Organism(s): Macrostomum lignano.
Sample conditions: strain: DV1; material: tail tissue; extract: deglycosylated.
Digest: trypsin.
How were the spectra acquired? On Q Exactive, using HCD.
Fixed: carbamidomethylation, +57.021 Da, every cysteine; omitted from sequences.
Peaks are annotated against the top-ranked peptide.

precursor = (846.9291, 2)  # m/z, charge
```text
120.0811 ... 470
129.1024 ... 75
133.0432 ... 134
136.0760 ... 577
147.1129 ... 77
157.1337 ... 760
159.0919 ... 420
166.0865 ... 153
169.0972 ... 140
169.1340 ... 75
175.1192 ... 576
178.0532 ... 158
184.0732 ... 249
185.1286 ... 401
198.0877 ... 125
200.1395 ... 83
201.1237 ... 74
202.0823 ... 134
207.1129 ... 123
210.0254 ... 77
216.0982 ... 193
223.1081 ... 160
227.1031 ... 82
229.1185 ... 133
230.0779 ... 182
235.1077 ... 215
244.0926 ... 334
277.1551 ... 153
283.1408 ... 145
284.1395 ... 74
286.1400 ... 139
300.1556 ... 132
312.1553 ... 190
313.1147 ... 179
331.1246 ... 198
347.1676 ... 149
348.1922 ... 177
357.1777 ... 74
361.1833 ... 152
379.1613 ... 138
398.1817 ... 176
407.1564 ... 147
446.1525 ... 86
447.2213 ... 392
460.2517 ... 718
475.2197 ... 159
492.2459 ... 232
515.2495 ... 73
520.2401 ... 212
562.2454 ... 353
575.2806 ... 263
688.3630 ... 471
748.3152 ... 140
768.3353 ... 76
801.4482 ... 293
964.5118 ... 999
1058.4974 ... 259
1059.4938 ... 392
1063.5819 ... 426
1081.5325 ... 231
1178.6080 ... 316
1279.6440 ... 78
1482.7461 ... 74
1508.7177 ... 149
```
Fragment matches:
* 136.0760 = imm Y
* 157.1337 = a2
* 175.1192 = y1
* 185.1286 = b2
* 198.0877 = NT-H2O internal
* 201.1237 = LD-CO internal
* 202.0823 = DN-CO internal
* 216.0982 = NT internal
* 229.1185 = LD internal
* 230.0779 = DN internal
* 277.1551 = YI internal
* 286.1400 = DLG internal
* 300.1556 = b3
* 313.1147 = DNT-H2O internal
* 331.1246 = DNT internal
* 347.1676 = y3
* 446.1525 = DNTD internal
* 460.2517 = y4
* 515.2495 = b5
* 575.2806 = y5
* 688.3630 = y6
* 801.4482 = y7
* 964.5118 = y8
* 1063.5819 = y9
* 1178.6080 = y10
* 1279.6440 = y11
* 1508.7177 = y13
Peptide call: ALDNTDVYILDLGDR (99%)
Modifications: none; Molecular formula: C73H117N19O27; Monoisotopic mass: 1691.8366 Da; Mass error: +4.1 ppm; Bond coverage: 12 of 14; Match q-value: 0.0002; Measured neutral mass: 1691.844 Da